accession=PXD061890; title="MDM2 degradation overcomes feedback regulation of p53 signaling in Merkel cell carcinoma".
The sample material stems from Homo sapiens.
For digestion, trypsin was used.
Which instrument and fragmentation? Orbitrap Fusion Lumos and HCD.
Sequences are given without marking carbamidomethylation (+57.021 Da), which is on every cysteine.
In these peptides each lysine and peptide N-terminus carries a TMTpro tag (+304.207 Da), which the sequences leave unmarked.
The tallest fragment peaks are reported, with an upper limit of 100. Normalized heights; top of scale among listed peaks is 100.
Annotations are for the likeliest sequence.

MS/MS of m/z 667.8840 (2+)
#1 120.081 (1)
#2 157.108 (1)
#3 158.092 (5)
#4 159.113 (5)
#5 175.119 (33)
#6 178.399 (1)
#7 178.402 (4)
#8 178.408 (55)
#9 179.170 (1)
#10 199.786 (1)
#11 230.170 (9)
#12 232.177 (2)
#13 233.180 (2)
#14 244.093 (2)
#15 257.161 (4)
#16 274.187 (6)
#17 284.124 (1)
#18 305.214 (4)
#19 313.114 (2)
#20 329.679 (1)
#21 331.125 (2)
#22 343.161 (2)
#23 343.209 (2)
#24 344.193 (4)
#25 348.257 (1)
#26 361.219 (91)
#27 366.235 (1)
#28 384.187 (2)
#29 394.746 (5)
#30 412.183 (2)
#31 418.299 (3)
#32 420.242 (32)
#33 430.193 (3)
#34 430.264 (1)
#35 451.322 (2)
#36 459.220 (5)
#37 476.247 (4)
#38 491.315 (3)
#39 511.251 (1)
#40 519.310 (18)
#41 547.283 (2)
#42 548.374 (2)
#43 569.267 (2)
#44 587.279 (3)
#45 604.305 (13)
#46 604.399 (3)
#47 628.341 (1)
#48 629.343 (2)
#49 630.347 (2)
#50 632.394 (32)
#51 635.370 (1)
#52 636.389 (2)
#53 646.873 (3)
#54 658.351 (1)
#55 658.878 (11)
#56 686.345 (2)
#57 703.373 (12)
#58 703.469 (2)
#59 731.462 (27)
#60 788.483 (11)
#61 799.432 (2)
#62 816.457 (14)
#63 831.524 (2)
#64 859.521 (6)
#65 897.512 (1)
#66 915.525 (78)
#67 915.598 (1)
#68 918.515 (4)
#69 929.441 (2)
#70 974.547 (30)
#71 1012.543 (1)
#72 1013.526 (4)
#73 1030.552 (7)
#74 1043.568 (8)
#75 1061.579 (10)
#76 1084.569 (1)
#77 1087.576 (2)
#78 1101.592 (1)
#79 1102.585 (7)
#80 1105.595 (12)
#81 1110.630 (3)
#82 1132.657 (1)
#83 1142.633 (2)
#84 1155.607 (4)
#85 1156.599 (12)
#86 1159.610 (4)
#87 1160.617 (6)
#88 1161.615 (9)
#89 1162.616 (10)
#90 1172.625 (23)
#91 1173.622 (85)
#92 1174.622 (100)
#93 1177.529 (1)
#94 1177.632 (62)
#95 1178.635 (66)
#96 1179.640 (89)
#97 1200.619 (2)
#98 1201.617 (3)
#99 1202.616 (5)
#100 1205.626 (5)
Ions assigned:
175.119: y1
274.187: y2
361.219: y3
476.247: y4
547.283: y5
604.305: y6
703.373: y7
816.457: y8
915.525: y9
420.242: b1
519.310: b2
632.394: b3
731.462: b4
788.483: b5
859.521: b6
974.547: b7
1061.579: b8
157.108: y1-H2O
158.092: y1-NH3
257.161: y2-NH3
343.209: y3-H2O
344.193: y3-NH3
459.220: y4-NH3
587.279: y6-NH3
686.345: y7-NH3
799.432: y8-NH3
897.512: y9-H2O
1043.568: b8-H2O
1142.633: b9-H2O
491.315: a2
604.399: a3
703.469: a4
831.524: a6
658.878: p-H2O 2+
244.093: int(GAD)
331.125: int(GADS)
343.161: int(VGAD)
305.214: tag ion
What it could be:
* DVLVGADSVR	0.99
PTMs: only the fixed ones; Chemical formula: C51[13C]7H100N14[15N]2O19; Calculated mass: 1333.7526 Da; Matched intensity: 43%; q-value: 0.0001